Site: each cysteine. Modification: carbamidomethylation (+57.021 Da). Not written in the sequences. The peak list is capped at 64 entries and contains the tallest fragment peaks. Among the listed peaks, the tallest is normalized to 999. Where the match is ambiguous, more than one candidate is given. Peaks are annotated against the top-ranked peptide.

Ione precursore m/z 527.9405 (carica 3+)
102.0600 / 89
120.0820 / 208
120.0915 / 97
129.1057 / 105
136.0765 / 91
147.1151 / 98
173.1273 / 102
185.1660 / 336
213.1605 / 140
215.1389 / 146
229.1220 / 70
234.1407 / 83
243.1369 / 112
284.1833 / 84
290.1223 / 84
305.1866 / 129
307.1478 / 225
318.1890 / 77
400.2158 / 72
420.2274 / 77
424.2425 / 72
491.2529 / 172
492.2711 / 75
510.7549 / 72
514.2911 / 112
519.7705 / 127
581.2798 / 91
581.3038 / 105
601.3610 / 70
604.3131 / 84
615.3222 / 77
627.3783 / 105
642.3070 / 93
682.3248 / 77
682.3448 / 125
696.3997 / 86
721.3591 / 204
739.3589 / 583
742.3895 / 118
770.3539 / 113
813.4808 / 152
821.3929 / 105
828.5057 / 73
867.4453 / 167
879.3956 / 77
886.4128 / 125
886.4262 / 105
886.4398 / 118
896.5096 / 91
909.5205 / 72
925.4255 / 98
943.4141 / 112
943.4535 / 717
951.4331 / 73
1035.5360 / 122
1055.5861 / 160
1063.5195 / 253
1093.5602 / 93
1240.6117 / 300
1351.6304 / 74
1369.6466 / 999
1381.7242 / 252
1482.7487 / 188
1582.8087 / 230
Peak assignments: y1 +K (147.1151), y2 +C (307.1478), y3 +L (420.2274), y9 (1093.5602), y10 +F (1240.6117), y11 +E (1369.6466), y12 +L (1482.7487), b2 +VL (213.1605), y2-NH3 (290.1223), y11-H2O (1351.6304), a2 (185.1660), immonium F (120.0820), immonium Y (136.0765)
Best candidate: VLEFGRPYEALCK
Conf.: 98%
Theoretical neutral mass: 1580.8021 Da
Error: -1.5 ppm
Intensity explained: 30%
Bonds covered: 7 of 12
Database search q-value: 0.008
Residues the ladder does not order: G5-A10

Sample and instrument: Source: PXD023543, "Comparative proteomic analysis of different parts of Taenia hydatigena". Sample source (organism): Taenia hydatigena. The proteins underwent trypsin digestion. These spectra were measured on TripleTOF 5600.